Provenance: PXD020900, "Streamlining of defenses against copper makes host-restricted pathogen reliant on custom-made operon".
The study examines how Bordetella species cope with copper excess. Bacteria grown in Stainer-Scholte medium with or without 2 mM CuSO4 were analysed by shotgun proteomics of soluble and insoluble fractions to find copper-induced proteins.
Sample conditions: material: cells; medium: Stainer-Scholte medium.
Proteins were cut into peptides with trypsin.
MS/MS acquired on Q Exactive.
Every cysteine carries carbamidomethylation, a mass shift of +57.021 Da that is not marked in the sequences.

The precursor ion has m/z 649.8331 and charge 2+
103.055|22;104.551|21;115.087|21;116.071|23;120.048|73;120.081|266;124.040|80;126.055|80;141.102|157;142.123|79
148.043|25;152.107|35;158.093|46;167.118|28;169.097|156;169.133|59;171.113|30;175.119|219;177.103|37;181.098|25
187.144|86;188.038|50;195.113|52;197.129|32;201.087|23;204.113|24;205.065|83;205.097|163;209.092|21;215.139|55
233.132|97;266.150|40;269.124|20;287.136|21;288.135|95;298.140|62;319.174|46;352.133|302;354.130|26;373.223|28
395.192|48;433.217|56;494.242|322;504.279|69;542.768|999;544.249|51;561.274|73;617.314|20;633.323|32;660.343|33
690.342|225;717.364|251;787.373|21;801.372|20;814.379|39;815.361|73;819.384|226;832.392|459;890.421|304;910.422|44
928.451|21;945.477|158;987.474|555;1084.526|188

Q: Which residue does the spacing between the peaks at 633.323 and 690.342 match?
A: The gap is 57.019, which matches glycine (G), residue mass 57.021.

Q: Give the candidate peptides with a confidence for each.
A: LTPPAEGETVER (very strong)

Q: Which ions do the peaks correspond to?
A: 175.12 y1; 504.28 y4; 633.32 y5; 690.34 y6; 819.38 y7; 890.42 y8; 987.47 y9; 494.24 y9^2; 1084.53 y10; 542.77 y10^2; 215.14 b2; 158.09 y1-NH3; 287.14 y2-NH3; 801.37 y7-H2O; 197.13 b2-H2O; 187.14 a2; 141.10 internal PA-CO; 167.12 internal PP-CO; 169.10 internal PA; 195.11 internal PP; 201.09 internal AE; 266.15 internal PPA; 298.14 internal PAE; 395.19 internal PPAE

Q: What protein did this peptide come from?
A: Sulfate adenylyltransferase subunit 2 (cysD, A0ABR4RA44), residues 229 to 240.

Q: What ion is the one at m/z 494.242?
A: That's y9^2 at m/z 494.242, in other words the last 9 residues (PAEGETVER), charge 2+.